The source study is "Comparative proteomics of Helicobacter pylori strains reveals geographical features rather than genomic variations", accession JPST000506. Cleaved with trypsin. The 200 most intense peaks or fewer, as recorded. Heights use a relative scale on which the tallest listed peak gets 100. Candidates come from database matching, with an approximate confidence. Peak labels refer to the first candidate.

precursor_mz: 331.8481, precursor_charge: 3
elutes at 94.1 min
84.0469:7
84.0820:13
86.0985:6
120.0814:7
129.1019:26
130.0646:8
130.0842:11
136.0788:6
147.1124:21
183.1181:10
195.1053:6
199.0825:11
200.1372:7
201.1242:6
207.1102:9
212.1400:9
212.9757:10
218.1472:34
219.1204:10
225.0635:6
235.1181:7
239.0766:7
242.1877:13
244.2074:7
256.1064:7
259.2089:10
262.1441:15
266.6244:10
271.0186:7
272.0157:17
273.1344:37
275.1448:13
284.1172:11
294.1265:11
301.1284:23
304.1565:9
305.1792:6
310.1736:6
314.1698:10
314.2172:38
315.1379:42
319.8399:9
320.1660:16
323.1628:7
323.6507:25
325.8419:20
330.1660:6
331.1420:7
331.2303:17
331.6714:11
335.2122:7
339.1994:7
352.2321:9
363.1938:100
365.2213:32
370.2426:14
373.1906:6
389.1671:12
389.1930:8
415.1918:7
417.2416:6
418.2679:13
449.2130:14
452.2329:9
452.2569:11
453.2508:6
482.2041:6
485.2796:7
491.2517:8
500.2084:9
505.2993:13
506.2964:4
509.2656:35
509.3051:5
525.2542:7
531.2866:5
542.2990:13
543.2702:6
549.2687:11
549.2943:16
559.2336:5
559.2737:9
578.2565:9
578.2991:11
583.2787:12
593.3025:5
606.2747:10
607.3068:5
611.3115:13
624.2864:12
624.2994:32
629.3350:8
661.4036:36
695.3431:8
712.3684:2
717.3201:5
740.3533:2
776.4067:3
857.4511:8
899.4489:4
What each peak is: {"147.1124": "y1", "218.1472": "y2", "365.2213": "y3", "452.2569": "y4", "509.2656": "y5", "624.2994": "y6", "242.1877": "b2", "370.2426": "b3", "485.2796": "b4", "542.2990": "b5", "629.3350": "b6", "776.4067": "b7", "129.1019": "y1-H2O", "130.0842": "y1-NH3", "201.1242": "y2-NH3", "491.2517": "y5-H2O", "352.2321": "b3-H2O", "611.3115": "b6-H2O", "325.8419": "precursor-H2O 3+", "84.0820": "Imm-K-NH3", "86.0985": "Imm-L/I", "120.0814": "Imm-F"}
ID: KIQN[+0.9840]GSFAK
Est. probability: 99%
Mods: deamidation on N4
Chemical formula: C44H72N12O14
Precursor mass error: -6.7 ppm
Share of listed intensity explained: 27%
Source protein: Ketol-acid reductoisomerase (NADP(+)) (ilvC, O25097)
Location: 282-290
Residues the ladder does not order: K1-I2